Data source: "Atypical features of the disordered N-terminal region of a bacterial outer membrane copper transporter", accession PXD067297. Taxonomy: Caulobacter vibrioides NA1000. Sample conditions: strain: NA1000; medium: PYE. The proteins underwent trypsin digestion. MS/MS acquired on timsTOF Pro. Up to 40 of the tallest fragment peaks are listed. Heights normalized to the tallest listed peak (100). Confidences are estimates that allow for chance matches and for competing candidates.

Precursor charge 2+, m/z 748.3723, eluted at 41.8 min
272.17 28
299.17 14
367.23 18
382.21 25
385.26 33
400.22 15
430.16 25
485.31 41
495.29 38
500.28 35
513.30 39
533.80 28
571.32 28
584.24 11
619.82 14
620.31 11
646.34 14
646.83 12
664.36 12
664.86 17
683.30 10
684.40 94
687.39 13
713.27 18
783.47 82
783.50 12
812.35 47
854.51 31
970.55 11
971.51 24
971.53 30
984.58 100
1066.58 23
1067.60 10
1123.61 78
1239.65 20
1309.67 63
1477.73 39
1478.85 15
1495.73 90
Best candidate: GEADGPDAVLADIPR, probability 0.99
Mods: none
Formula: C63H102N18O24
Calculated monoisotopic mass: 1494.7314 Da
Precursor error: -0.9 ppm
Explained intensity: 59%
Cleavages seen: 11 of 14
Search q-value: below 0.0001
From protein: ABC-type multidrug transport system, ATPase component (CCNA_01335, A0A0H3C936)
Species: Caulobacter vibrioides
Precursor neutral mass: 1494.730 Da
Peaks accounted for: y6 684.40; precursor 1495.73; y7 783.47; y11 1123.61; y13 1309.67; b9 812.35; y4 500.28; y3 385.26; y8 854.51; y2 272.17; y5 571.32; y10++ 533.80; b5 430.16; y10 1066.58; b8 713.27; y13-H2O++ 646.34; y12++ 619.82; y13-NH3++ 646.83